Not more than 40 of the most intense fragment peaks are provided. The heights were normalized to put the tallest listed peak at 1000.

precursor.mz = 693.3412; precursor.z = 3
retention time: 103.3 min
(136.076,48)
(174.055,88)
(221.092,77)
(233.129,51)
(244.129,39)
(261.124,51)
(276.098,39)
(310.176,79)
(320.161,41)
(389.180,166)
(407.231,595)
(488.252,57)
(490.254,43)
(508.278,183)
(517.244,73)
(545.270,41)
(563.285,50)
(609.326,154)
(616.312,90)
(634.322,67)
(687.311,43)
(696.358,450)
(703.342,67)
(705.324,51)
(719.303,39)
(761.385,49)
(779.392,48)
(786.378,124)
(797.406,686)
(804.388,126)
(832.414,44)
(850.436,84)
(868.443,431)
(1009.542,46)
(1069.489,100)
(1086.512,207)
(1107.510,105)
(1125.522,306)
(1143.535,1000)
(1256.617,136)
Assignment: YGVSVGASTLGW[+31.9898]ATSTTPYK
Chance of being right: 0.90
Runners-up: n/a
Share of listed intensity explained: 89%; Backbone bonds with an ion: 14 of 19; Organism: Chlamydomonas reinhardtii; Precursor neutral mass: 2077.002 Da
Peak identities: 136.076 immonium Y; 221.092 b2; 233.129 int(PY-CO); 244.129 int(GVS); 261.124 int(PY); 276.098 int(GW[+31.9898]); 310.176 y2; 320.161 b3; 389.180 b4-H2O; 407.231 y3; 488.252 b5-H2O; 508.278 y4; 545.270 b6-H2O; 563.285 b6; 609.326 y5; 616.312 b7-H2O; 634.322 b7; 696.358 y6; 703.342 b8-H2O; 779.392 y7-H2O; 797.406 y7; 804.388 b9-H2O; 850.436 y8-H2O; 868.443 y8; 1069.489 y9-NH3; 1086.512 y9; 1125.522 y10-H2O; 1143.535 y10; 1256.617 y11

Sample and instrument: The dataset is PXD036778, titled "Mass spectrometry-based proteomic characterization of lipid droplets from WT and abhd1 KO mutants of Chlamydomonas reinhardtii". Material from Chlamydomonas reinhardtii was analysed. Protease: trypsin. Recorded on Q Exactive HF.